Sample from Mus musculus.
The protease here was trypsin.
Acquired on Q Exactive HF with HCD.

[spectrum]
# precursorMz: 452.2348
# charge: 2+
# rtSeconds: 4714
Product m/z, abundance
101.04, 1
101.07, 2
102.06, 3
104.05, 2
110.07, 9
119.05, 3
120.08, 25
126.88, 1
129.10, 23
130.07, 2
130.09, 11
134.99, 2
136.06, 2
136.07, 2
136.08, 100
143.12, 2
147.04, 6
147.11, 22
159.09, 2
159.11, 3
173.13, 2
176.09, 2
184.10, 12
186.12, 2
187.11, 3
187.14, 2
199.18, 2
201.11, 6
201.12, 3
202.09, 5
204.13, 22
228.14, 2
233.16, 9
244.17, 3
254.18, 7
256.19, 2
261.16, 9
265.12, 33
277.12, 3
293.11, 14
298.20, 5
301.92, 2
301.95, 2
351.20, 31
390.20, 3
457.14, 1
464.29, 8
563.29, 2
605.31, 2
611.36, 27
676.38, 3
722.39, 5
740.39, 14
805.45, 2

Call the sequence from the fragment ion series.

Precursor neutral mass is 902.455 Da (m/z 452.2348, charge state 2+).

y-ion series, C-terminus onward, starting at 19.018 (water plus a proton):
y1 147.11: +128.09 = K
y2 204.13: +57.02 = G
y3 351.20: +147.07 = F
y4 464.29: +113.09 = L/I
y5 611.36: +147.07 = F
y6 740.39: +129.03 = E
Delta (MH+ - last y): 163.07 = Y

The peptide comes out as YEFLFGK, calculated mass 902.454 Da. These steps cannot tell L from I.

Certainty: confident
Explained peaks: 147.11 y1+ +K, 204.13 y2+ +G, 351.20 y3+ +F, 464.29 y4+ +L, 611.36 y5+ +F, 740.39 y6+ +E, 293.11 b2+ +YE, 129.10 y1-H2O+, 130.09 y1-NH3+, 186.12 y2-H2O+, 187.11 y2-NH3+, 722.39 y6-H2O+, 265.12 a2+, 233.16 internal-FL-CO, 261.16 internal-FL, 277.12 internal-EF, 390.20 internal-EFL, 102.06 imm. E, 120.08 imm. F, 136.08 imm. Y